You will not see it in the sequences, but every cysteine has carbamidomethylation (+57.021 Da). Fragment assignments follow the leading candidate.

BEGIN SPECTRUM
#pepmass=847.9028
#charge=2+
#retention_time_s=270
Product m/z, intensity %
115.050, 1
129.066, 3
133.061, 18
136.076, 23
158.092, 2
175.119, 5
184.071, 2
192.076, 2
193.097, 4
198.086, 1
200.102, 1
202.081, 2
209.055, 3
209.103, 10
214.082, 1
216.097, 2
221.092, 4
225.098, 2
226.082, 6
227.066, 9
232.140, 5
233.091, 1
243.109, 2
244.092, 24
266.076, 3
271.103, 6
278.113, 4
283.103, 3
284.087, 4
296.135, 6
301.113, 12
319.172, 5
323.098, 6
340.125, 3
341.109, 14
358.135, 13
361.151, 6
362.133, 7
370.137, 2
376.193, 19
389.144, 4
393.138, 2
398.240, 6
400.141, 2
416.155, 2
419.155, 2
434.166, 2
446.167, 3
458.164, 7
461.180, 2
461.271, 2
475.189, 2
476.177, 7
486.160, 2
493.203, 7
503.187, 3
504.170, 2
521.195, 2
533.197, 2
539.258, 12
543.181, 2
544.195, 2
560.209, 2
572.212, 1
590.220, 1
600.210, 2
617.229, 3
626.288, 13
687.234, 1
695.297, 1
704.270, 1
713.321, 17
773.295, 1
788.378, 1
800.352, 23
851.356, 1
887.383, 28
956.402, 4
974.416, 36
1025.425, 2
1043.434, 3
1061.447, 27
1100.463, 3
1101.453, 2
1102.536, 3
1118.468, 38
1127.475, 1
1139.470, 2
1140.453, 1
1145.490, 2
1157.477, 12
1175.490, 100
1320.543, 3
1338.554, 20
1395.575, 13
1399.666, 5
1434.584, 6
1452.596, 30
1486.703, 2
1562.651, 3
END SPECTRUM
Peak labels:
209.10,b2
296.14,b3
398.24,y4
788.38,y8
1102.54,y12
1399.67,y15
1486.70,y16
Possible identities:
* AHSPAEGASVESSSPGPK [90%]
Elemental formula: C70H111N21O28 | Monoisotopic mass: 1693.7907 Da | Share of listed intensity explained: 4% | Bond coverage: 5 of 17 | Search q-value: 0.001 | Precursor neutral mass: 1693.791 Da | Order taken from the database: A1-H2, P4-E6, G7-V10, E11-S14, P15-K18

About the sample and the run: The protein sample was treated with trypsin for digestion. The instrument was Orbitrap Fusion Lumos.